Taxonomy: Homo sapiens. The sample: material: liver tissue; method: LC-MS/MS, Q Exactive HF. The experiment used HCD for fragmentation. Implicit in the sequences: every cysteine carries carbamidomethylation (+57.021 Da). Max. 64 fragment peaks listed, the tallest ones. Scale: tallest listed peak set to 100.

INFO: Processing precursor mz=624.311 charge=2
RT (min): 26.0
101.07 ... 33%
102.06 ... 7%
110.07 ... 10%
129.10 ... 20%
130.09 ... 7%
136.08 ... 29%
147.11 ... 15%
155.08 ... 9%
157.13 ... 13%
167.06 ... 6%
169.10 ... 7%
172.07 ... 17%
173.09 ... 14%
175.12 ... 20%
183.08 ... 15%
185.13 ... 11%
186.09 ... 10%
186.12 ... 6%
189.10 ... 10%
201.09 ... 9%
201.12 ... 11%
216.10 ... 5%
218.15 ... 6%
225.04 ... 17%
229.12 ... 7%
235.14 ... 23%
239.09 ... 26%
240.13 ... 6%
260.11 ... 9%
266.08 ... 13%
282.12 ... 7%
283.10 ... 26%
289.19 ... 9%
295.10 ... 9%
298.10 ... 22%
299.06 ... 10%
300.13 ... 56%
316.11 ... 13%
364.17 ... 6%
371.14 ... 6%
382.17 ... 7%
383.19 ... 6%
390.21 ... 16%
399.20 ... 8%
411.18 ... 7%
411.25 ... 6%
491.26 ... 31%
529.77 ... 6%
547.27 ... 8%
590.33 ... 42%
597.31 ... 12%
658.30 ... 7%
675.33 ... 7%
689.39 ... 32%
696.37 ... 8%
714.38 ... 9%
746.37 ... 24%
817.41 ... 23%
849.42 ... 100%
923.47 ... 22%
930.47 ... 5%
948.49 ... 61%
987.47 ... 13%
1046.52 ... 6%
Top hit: NGQVCVVTGASR - 99%
PTMs: only the fixed ones
Calculated monoisotopic mass: 1246.6088 Da
Intensity explained: 49%
Source protein: Dehydrogenase/reductase SDR family member 1 (DHRS1, Q96LJ7)
Protein positions: 6-17
Measured neutral mass: 1246.607 Da
Stretches of unproven order: N1-G2, G9-S11
Peak labels:
101.07,Q immonium
172.07,b2
175.12,y1
186.09,internal GQ
201.12,internal VT
216.10,internal GAS
260.11,internal VC
282.12,b3-H2O
283.10,b3-NH3
300.13,b3
382.17,b4-NH3
390.21,y4
399.20,b4
491.26,y5
529.77,y10-H2O 2+
590.33,y6
658.30,b6
689.39,y7
849.42,y8
948.49,y9